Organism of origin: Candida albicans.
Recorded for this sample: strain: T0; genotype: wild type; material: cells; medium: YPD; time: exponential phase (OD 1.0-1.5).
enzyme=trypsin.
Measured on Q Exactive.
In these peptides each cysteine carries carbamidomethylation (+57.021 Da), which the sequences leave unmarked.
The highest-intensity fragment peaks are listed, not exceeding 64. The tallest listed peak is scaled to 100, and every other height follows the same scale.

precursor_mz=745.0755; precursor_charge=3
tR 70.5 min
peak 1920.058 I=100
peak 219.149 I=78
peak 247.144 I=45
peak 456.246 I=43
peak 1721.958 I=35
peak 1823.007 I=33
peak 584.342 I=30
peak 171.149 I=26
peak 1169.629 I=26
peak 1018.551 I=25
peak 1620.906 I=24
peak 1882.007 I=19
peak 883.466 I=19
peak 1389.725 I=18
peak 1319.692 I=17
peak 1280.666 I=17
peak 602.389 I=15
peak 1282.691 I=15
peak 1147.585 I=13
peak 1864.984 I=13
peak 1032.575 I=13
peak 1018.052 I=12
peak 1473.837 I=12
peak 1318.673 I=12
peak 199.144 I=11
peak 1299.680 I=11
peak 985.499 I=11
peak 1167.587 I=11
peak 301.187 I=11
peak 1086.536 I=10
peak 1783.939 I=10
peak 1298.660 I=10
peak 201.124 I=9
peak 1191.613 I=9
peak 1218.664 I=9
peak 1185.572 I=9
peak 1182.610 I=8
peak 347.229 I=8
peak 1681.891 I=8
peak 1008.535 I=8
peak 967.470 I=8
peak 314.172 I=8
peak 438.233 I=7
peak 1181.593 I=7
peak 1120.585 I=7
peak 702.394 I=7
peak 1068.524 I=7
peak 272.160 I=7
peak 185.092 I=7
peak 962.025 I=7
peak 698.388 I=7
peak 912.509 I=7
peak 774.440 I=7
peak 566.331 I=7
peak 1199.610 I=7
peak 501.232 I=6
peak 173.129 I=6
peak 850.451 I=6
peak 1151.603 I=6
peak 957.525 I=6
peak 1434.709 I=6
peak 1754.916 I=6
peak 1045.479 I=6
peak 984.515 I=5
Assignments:
| m/z | ion |
|---|---|
| 171.149 | a2 |
| 199.144 | b2 |
| 201.124 | y4-17^2 |
| 272.160 | ATV internal |
| 314.172 | b3 |
| 347.229 | y3 |
| 602.389 | y6 |
| 702.394 | PTTFVR internal |
| 774.440 | y8 |
| 1008.535 | y10 |
| 1018.052 | y19^2 |
| 1018.551 | y19^2 isotope |
| 1218.664 | y12 |
| 1473.837 | y14 |
| 1620.906 | y15 |
| 1721.958 | y16 |
| 1823.007 | y17 |
| 1920.058 | y18 |
Peptide candidates:
1. VVDPTTFVRPIYAGN[Deamidated]ALATVK, 98%
Calculated monoisotopic mass: 2232.2154 Da; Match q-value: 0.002; Protein: Probable electron transfer flavoprotein subunit alpha (CAALFM_C604560WA, A0A1D8PQF9); Protein positions: 135-155; Measured neutral mass: 2232.205 Da